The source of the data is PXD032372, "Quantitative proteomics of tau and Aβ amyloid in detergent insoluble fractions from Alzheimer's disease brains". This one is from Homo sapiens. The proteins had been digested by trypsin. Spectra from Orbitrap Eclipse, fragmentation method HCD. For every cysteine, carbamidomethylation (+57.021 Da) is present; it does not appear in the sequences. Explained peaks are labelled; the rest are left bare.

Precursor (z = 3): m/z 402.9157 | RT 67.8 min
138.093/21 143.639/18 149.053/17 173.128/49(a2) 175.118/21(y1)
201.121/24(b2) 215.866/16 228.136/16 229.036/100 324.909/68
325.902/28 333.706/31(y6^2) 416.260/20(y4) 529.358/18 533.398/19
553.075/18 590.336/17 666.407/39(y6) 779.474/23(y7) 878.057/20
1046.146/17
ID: SLVQLHLAGLR
Certainty: 99%
Modifications: none
Molecular formula: C54H95N17O14
Precursor error: +0.7 ppm
Matched intensity: 34%
Bonds covered: 5 of 10
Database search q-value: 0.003
Measured neutral mass: 1205.725 Da